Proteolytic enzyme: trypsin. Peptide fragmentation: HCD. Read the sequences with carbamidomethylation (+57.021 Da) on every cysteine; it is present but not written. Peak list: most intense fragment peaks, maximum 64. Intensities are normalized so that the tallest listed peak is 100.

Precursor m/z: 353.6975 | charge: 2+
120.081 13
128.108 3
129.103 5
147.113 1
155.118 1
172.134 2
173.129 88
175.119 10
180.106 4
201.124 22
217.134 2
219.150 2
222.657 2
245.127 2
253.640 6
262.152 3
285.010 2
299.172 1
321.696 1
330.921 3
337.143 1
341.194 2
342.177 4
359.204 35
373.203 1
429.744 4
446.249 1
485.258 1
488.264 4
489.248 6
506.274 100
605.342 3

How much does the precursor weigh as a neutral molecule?
705.380 Da, calculated as (m/z − 1.00728) × 2.

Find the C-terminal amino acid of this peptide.
Arginine, i.e. R.

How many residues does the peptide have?
6 residues in total.

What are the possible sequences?
TVFPSR [99%]

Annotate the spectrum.
120.081 (imm F) | 173.129 (a2) | 175.119 (y1) | 201.124 (b2) | 245.127 (y2-NH3) | 253.640 (y4++) | 262.152 (y2) | 341.194 (y3-H2O) | 342.177 (y3-NH3) | 359.204 (y3) | 488.264 (y4-H2O) | 489.248 (y4-NH3) | 506.274 (y4) | 605.342 (y5)

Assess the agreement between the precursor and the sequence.
From the calculated m/z, 353.6978, an error of -0.7 ppm follows.

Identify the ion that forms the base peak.
mz=506.274; ion=y4; description=the last 4 residues (FPSR), charge 1+

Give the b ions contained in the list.
b2.